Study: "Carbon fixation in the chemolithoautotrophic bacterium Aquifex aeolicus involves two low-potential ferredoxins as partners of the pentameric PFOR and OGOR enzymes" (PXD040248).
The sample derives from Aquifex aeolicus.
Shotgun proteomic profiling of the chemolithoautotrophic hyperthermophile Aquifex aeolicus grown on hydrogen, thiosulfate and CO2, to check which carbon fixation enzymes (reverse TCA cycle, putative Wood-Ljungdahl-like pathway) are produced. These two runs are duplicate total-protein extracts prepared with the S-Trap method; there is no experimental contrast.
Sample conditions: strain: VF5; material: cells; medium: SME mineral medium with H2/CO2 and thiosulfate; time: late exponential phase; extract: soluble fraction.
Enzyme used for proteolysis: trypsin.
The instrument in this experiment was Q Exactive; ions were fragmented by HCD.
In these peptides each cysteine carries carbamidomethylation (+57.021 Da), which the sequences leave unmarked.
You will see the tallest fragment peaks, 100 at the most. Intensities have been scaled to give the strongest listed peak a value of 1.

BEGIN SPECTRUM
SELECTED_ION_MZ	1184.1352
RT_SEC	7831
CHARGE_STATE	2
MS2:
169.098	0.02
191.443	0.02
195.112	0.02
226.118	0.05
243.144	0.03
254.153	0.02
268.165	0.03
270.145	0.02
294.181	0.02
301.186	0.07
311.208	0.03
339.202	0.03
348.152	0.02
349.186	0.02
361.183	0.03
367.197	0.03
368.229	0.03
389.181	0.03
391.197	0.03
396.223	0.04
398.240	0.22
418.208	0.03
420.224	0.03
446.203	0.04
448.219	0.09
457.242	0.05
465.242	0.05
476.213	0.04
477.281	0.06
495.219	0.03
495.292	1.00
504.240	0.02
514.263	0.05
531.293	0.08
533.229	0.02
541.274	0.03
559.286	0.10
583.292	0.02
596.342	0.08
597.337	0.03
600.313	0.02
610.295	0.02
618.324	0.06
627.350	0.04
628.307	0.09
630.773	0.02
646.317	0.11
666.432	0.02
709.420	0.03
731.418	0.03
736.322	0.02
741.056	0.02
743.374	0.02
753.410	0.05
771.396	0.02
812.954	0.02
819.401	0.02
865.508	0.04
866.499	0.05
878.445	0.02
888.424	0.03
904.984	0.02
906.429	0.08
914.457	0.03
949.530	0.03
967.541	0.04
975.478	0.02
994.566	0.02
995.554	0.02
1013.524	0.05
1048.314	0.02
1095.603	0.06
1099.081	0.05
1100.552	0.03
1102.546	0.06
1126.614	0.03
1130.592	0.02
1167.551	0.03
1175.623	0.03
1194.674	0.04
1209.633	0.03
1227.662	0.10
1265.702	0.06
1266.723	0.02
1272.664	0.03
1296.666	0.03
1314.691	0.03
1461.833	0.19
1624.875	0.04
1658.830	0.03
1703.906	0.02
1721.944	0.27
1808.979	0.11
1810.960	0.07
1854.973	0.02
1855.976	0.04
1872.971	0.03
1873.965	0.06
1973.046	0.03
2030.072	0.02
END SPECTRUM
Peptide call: LGPAGYSPYPVAVTEGVLTPPPGK [99%]
Modifications: none
Calculated mass: 2366.2522 Da
Precursor error: +1.5 ppm
Matched intensity: 70%
Bond coverage: 18 of 23
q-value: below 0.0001
From protein: Carbon monoxide dehydrogenase (aq_1192, O67252)
Location: 4-27
Precursor neutral mass: 2366.256 Da
Residues whose order the peaks leave open: L1-G2, P10-V11, G16-V17, P22-K24
Peak annotations: [(169.10, "int(PA)"), (195.11, "int(PP)"), (226.12, "int(GPA)"), (268.17, "b3"), (301.19, "y3"), (311.21, "a4"), (339.20, "b4"), (348.15, "int(YSP)"), (349.19, "int(PPPG)"), (368.23, "a5"), (389.18, "int(PAGY)"), (396.22, "b5"), (398.24, "y4"), (457.24, "int(PYPV)"), (476.21, "int(PAGYS)"), (495.29, "y5"), (531.29, "a6"), (541.27, "b6-18"), (559.29, "b6"), (596.34, "y6"), (618.32, "a7"), (627.35, "int(PYPVAV)"), (628.31, "b7-18"), (646.32, "b7"), (709.42, "y7"), (731.42, "y15^2"), (743.37, "b8"), (812.95, "y16^2"), (865.51, "y9"), (878.45, "a9"), (888.42, "b9-18"), (904.98, "y18^2"), (906.43, "b9"), (994.57, "y10"), (1095.60, "y11"), (1099.08, "y22^2"), (1102.55, "b11"), (1175.62, "parent-17^2"), (1194.67, "y12"), (1265.70, "y13"), (1272.66, "b13"), (1461.83, "y15"), (1624.88, "y16"), (1658.83, "b17"), (1703.91, "y17-18"), (1721.94, "y17"), (1808.98, "y18"), (1854.97, "b19-18"), (1855.98, "b19-18+i"), (1872.97, "b19"), (1873.97, "b19+i")]